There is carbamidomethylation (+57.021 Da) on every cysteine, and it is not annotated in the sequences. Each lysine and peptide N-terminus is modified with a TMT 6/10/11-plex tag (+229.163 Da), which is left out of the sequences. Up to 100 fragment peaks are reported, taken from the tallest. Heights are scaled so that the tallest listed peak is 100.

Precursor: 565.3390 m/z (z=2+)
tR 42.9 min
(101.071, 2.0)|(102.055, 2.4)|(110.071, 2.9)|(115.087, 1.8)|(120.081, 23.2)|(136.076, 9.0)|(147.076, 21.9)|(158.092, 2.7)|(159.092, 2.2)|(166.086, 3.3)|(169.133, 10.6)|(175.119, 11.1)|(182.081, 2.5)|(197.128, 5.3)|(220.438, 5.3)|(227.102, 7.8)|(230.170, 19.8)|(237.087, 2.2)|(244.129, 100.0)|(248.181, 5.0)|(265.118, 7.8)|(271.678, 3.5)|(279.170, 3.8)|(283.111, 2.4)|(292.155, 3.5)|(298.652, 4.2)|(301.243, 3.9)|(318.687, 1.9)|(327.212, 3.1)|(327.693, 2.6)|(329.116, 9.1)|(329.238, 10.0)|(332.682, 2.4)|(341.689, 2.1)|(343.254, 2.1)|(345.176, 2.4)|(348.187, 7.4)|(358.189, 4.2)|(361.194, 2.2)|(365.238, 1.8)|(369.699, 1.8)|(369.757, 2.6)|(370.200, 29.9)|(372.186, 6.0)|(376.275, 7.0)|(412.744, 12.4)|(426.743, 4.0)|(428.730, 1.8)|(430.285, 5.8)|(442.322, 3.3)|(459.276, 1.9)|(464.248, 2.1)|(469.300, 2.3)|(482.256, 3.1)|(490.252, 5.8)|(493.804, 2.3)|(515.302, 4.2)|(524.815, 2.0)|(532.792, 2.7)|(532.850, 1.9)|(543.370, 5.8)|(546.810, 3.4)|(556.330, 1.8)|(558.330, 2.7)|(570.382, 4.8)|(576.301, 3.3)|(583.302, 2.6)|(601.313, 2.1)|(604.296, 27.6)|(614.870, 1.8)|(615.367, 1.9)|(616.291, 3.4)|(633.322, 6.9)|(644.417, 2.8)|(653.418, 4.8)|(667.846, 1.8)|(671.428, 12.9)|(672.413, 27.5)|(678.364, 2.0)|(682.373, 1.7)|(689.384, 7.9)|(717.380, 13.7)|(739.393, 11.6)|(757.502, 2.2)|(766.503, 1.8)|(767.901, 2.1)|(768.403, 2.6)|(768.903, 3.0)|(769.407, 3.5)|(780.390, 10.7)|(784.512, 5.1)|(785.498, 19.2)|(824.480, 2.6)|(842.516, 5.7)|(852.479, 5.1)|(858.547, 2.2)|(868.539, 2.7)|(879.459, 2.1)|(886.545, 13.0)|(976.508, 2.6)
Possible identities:
1) VTLELTPQ 0.99
Theoretical neutral mass: 1128.6593 Da | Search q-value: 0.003 | Protein: ATP-dependent Clp protease ATP-binding subunit ClpA (clpA, A0A6P1ZJ79) | Position in protein: 680-687 | Measured neutral mass: 1128.663 Da
Peak labels: 101.071 imm Q, 102.055 imm E, 147.076 y1, 227.102 y2-NH3, 230.170 cleaved tag, 244.129 y2, 301.243 a1, 329.238 b1, 345.176 y3, 430.285 b2, 543.370 b3, 556.330 prec-H2O++, 644.417 a4, 672.413 b4, 682.373 y6-H2O, 757.502 a5, 785.498 b5, 858.547 a6, 868.539 b6-H2O, 886.545 b6

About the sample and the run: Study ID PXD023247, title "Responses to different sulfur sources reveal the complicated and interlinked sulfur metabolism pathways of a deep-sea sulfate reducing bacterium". Source organism: Oceanidesulfovibrio marinus. Sample details: run type: fraction series; strain: CS1; material: cells. Digestion: trypsin. The peptide ions were fragmented by HCD; the mass spectrometer was Q Exactive Plus.